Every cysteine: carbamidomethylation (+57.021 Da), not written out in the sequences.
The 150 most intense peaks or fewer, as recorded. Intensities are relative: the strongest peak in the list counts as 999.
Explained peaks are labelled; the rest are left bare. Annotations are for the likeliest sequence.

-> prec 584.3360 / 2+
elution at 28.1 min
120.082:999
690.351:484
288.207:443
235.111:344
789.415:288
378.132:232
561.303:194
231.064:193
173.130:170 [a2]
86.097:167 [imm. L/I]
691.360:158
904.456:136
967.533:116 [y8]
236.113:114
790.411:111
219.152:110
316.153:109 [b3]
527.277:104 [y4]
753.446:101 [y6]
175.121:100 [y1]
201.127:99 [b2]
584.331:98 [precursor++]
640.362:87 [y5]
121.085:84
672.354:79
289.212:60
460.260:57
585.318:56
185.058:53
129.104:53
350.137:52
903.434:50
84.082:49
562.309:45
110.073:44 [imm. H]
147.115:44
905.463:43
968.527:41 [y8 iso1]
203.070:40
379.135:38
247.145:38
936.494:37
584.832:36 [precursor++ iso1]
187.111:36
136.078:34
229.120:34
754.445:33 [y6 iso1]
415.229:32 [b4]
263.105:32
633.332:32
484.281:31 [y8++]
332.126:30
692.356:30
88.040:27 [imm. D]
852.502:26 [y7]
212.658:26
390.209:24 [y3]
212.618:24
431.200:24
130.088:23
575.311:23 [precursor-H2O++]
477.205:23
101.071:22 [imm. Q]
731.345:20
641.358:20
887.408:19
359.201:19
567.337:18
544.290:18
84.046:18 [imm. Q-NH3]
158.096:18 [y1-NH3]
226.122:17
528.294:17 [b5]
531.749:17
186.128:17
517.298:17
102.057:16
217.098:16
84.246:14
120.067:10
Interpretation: SIDVLLHQSR [high]
Mods: none | Molecular formula: C50H86N16O16 | Monoisotopic mass: 1166.6408 Da | Share of listed intensity explained: 23% | Cleavages seen: 7 of 9 | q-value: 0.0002 | From protein: DNA-dependent protein kinase catalytic subunit (PRKDC, P78527) | Position in protein: 3116-3125 | Protein's organism: Homo sapiens | Precursor neutral mass: 1166.657 Da | Termini: one end was not made by the enzyme | Order not shown by the fragments: S1-I2, Q8-S9

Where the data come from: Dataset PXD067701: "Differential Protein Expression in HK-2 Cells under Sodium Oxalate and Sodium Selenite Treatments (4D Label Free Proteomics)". The biological material was derived from Homo sapiens. Proteins were cut into peptides with trypsin. Data were collected with HCD fragmentation on Q Exactive.